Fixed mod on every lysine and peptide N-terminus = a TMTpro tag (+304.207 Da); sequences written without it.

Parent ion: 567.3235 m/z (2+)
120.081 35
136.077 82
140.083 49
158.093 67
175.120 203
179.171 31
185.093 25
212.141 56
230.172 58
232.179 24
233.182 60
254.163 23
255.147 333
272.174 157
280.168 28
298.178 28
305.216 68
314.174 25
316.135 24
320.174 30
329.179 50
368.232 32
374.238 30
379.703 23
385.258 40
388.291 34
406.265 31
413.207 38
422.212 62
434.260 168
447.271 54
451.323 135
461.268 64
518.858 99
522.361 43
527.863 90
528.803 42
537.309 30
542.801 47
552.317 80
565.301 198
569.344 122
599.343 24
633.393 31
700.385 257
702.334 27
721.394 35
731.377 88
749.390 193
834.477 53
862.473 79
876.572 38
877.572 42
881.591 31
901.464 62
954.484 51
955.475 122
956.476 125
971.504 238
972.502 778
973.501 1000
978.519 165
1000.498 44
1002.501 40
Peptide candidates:
- EMPSLPR [0.99]
Modifications: only the fixed ones
Calculated mass: 1132.6235 Da
Intensity explained: 36%
Cleavages seen: 5 of 6
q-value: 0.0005
Protein: Phospholipase D1 (Pld1, Q9Z280)
Organism: Mus musculus
Order taken from the database: P3-S4
Annotation:
120.081 35 (unassigned)
136.077 82 (unassigned)
140.083 49 (unassigned)
158.093 67 (y1-17)
175.120 203 (y1)
179.171 31 (unassigned)
185.093 25 (unassigned)
212.141 56 (unassigned)
230.172 58 (unassigned)
232.179 24 (unassigned)
233.182 60 (unassigned)
254.163 23 (y2-18)
255.147 333 (y2-17)
272.174 157 (y2)
280.168 28 (int(PSL-18))
298.178 28 (int(PSL))
305.216 68 (cleaved tag)
314.174 25 (unassigned)
316.135 24 (int(MPS))
320.174 30 (unassigned)
329.179 50 (unassigned)
368.232 32 (y3-17)
374.238 30 (unassigned)
379.703 23 (unassigned)
385.258 40 (y3)
388.291 34 (unassigned)
406.265 31 (a1)
413.207 38 (unassigned)
422.212 62 (unassigned)
434.260 168 (b1)
447.271 54 (unassigned)
451.323 135 (unassigned)
461.268 64 (unassigned)
518.858 99 (unassigned)
522.361 43 (unassigned)
527.863 90 (unassigned)
528.803 42 (unassigned)
537.309 30 (a2)
542.801 47 (unassigned)
552.317 80 (y5-17)
565.301 198 (b2)
569.344 122 (y5)
599.343 24 (unassigned)
633.393 31 (unassigned)
700.385 257 (y6)
702.334 27 (unassigned)
721.394 35 (a4)
731.377 88 (b4-18)
749.390 193 (b4)
834.477 53 (a5)
862.473 79 (b5)
876.572 38 (unassigned)
877.572 42 (unassigned)
881.591 31 (unassigned)
901.464 62 (unassigned)
954.484 51 (unassigned)
955.475 122 (unassigned)
956.476 125 (unassigned)
971.504 238 (unassigned)
972.502 778 (unassigned)
973.501 1000 (unassigned)
978.519 165 (unassigned)
1000.498 44 (unassigned)
1002.501 40 (unassigned)

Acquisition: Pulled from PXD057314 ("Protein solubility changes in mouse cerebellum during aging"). Taxonomy: Mus musculus. Conditions of this sample: run type: fraction series; material: cerebellum; fraction: 64. The digest was prepared with trypsin. The measurements used Orbitrap Exploris 480 as the mass spectrometer and HCD for fragmentation.